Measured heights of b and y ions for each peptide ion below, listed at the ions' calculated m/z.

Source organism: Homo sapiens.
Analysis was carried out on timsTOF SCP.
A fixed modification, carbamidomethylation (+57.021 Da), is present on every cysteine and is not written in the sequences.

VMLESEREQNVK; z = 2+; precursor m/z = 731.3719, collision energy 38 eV
> 473.24 65.5 [b4]
> 488.28 84.5 [y4]
> 689.32 100.0 [b6]
> 773.43 70.0 [y6]
> 845.42 61.8 [b7]
> 902.47 32.7 [y7]
> 989.50 8.2 [y8]
> 1102.52 8.2 [b9]
> 1118.54 66.4 [y9]
> 1216.56 52.7 [b10]
> 1231.63 49.1 [y10]
> 1315.63 17.3 [b11]

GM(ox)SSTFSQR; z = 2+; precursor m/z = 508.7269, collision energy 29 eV
> 292.10 100.0 [b3]
> 537.28 63.2 [y4]
> 638.33 64.8 [y5]
> 725.36 68.8 [y6]
> 812.39 42.4 [y7]

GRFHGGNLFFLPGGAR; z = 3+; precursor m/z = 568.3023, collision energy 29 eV
> 360.20 25.8 [y4]
> 363.68 52.1 [b7²⁺]
> 420.22 78.5 [b8²⁺]
> 457.25 100.0 [y5]
> 567.29 61.3 [b10²⁺]
> 570.34 23.9 [y6]
> 623.83 36.8 [b11²⁺]
> 717.40 54.6 [y7]
> 839.43 45.4 [b8]
> 864.47 53.4 [y8]
> 986.50 23.9 [b9]

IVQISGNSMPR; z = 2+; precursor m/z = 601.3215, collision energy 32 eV
> 272.17 78.2 [y2]
> 341.22 100.0 [b3]
> 403.21 64.7 [y3]
> 454.30 19.9 [b4]
> 490.24 79.5 [y4]
> 604.29 53.9 [y5]
> 661.31 46.1 [y6]
> 748.34 100.0 [y7]
> 861.42 40.4 [y8]
> 989.48 35.9 [y9]
> 1088.55 29.5 [y10]